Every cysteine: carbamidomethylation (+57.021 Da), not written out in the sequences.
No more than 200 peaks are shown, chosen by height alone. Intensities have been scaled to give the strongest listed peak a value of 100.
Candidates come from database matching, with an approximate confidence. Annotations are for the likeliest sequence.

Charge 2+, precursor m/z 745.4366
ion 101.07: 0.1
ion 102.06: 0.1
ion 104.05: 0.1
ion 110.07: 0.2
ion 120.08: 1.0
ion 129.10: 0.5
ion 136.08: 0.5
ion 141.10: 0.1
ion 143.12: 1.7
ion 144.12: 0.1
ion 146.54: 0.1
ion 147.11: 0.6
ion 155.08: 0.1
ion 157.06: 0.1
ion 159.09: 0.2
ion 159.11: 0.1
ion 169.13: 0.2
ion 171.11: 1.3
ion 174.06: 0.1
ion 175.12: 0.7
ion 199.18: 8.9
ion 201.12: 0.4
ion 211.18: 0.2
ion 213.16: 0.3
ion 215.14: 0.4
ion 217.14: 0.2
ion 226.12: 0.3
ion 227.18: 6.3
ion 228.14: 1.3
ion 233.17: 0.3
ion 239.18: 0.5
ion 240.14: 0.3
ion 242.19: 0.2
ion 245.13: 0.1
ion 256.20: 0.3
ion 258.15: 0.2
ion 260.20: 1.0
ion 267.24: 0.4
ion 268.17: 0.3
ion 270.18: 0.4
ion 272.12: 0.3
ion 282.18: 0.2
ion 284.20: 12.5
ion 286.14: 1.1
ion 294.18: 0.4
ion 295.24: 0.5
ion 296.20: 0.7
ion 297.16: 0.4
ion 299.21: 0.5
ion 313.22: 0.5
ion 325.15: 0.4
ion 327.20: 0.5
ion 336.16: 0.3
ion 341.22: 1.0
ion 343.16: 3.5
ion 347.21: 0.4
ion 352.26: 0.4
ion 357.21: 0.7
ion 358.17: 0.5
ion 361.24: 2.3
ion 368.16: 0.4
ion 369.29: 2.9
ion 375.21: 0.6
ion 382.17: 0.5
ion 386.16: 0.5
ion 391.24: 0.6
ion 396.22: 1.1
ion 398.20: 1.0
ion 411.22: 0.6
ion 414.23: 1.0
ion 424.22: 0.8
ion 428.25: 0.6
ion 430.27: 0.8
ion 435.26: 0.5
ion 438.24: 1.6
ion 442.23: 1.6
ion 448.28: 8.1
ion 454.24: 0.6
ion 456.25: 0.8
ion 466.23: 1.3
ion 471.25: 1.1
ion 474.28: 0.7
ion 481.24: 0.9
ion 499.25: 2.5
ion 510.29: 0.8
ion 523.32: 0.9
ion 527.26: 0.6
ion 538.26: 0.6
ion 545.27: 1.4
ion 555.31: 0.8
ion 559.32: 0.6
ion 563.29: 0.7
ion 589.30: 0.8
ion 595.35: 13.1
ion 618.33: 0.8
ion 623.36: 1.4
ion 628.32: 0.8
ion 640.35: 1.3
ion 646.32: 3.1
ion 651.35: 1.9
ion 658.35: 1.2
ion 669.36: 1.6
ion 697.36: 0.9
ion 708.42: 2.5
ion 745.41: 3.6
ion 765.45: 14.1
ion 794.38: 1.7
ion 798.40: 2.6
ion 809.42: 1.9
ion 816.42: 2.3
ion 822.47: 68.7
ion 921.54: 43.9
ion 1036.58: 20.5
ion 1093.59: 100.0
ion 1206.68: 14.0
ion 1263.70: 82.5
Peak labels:
147.11: y1 +K
260.20: y2 +L
361.24: y3 +T
448.28: y4 +S
595.35: y5 +F
765.45: y7 +GL
822.47: y8 +G
921.54: y9 +V
1036.58: y10 +D
1093.59: y11 +G
1206.68: y12 +L
1263.70: y13 +G
227.18: b2 +LL
284.20: b3 +G
129.10: y1-H2O
242.19: y2-H2O
430.27: y4-H2O
199.18: a2
256.20: a3
143.12: internal LG-CO
171.11: internal LG
215.14: internal TL
228.14: internal GLG
272.12: internal GDV
286.14: internal LGD
327.20: internal VGGL
336.16: internal FST
341.22: internal LGLG
343.16: internal GLGD
375.21: internal GGLF
120.08: imm(F)
144.12: internal LG-CO isotope
Candidate: LLGLGDVGGLFSTLK
Assignment confidence: almost certain
PTMs: none
Formula: C69H116N16O20
Precursor mass error: +2.3 ppm
Protein's organism: Toxoplasma gondii
Measured neutral mass: 1488.859 Da

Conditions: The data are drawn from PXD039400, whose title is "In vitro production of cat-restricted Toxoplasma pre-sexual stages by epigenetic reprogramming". Organisms in this study: Homo sapiens and Toxoplasma gondii RH. Recorded for this sample: strain: RH AP2XII-1 mAID / AP2XI-2 mAID; material: infected human foreskin fibroblast cells; genotype: AP2XII-1 and AP2XI-2 conditional double knockdown (auxin-inducible degron); treatment: indole-3-acetic acid (AP2 depletion); time: 48 h; medium: DMEM with 10% fetal bovine serum. Proteolysis: trypsin. Tandem mass spectra were obtained on Q Exactive HF.